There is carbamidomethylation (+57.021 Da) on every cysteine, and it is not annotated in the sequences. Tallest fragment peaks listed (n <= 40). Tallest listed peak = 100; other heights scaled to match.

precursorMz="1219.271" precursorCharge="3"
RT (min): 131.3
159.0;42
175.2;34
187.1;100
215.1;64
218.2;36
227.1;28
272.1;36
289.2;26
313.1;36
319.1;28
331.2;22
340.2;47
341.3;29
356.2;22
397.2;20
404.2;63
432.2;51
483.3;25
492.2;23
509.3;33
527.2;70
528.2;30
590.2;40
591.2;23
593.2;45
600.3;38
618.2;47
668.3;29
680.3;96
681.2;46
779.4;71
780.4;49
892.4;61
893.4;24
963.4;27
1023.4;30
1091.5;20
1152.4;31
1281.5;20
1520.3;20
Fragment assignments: 175.2 [y1+ +R], 492.2 [y4+ +TSE], 593.2 [y5+ +T], 680.3 [y6+ +S], 779.4 [y7+ +V], 892.4 [y8+ +L], 1023.4 [y9+ +M], 1152.4 [y10+ +E], 1281.5 [y11+ +E], 215.1 [b2+ +TL], 272.1 [b3+ +G], 432.2 [b4+ +C], 618.2 [b5+ +W], 187.1 [a2+], 404.2 [a4+], 590.2 [a5+], 159.0 [imm W], 681.2 [y6+ 13C], 893.4 [y8+ 13C]
Top candidate: TLGCWPLTGAVESHAQTLPEIIEEMLVSTTSER (confidence 0.90)
PTMs: only the fixed ones | Molecular formula: C158H255N41O54S2 | Calculated monoisotopic mass: 3654.7909 Da | Matched intensity: 58% | Residues the ladder does not order: T1-L2, P6-I22, T30-E32

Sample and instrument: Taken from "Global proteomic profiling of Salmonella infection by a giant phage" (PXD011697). Sample source (organism): Salmonella phage SPN3US. Conditions of this sample: material: cells; medium: M9CA medium with glucose. The digestion used trypsin. Tandem mass spectra were obtained on Orbitrap Fusion Lumos. Fragment m/z values are accurate only to about 0.5.